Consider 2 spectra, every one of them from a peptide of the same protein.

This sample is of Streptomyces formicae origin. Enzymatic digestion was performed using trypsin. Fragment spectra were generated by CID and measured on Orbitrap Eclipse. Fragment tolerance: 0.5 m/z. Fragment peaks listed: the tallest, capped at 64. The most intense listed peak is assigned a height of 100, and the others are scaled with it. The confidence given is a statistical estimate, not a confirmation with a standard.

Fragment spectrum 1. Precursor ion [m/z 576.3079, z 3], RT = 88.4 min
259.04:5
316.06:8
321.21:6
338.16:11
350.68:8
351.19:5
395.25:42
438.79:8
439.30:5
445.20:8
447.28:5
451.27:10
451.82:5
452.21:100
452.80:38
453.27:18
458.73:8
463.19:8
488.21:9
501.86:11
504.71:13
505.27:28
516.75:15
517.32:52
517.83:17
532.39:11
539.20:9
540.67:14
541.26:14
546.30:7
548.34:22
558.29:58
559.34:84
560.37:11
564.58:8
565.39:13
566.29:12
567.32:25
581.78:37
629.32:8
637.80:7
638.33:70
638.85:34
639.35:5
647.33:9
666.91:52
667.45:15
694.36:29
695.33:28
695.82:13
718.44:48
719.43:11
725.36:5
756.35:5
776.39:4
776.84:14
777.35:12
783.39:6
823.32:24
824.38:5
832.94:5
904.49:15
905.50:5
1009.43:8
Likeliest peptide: [TMTpro]-AALSAWEELGGYR (confident)
Ion assignments:
- y2 +YR, 338.16
- y3 +G, 395.25
- y4 +G, 452.21
- y5 +L, 565.39
- y6 +E, 694.36
- y7 +E, 823.32
- y8 +W, 1009.43
- y8^2, 505.27
- y9^2 +A, 540.67
- b2 +[TMTpro]-AA, 447.28
- b4 +LS, 647.33
- b5 +A, 718.44
- b6 +W, 904.49
- b6^2, 452.80
- b7^2 +E, 517.32
- b8^2 +E, 581.78
- b9^2 +L, 638.33
- b10^2 +G, 666.91
- b11^2 +G, 695.82
- b12^2 +Y, 776.84
- y2-NH3, 321.21
- a3, 532.39
- b5 M+1, 719.43
- y7 M+1, 824.38
- b6 M+1, 905.50

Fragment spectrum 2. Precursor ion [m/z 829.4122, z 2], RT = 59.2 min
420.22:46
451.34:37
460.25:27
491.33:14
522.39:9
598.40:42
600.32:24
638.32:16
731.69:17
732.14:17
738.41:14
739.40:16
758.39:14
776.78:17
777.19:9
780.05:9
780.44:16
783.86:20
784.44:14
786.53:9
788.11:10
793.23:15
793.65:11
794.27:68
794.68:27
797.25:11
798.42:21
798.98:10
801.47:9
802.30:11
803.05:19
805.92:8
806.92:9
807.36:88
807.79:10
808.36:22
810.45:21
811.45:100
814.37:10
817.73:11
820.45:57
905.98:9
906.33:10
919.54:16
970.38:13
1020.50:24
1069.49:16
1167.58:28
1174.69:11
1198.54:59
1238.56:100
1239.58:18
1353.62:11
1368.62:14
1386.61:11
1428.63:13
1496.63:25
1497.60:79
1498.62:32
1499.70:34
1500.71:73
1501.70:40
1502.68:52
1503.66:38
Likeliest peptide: [TMTpro]-DAFTAC[Carbamidomethyl]VESTPR (confident)
Ion assignments:
- y4, 460.25
- y8, 919.54
- y9 +T, 1020.50
- y10 +F, 1167.58
- y11 +A, 1238.56
- b1 +[TMTpro]-D, 420.22
- b2 +A, 491.33
- b3 +F, 638.32
- b4 +T, 739.40
- b5 +A, 810.45
- b6 +C[Carbamidomethyl], 970.38
- b7 +V, 1069.49
- b8 +E, 1198.54
- b10 +ST, 1386.61
- b10-H2O, 1368.62
- prec-H2O^2, 820.45
- y11 M+1, 1239.58

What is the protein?
DUF262 domain-containing protein (KY5_6031, A0A291QH59).

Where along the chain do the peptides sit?
DAFTACVESTPR (138-149), AALSAWEELGGYR (727-739).

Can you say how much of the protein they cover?
25 out of 866 residues (3%).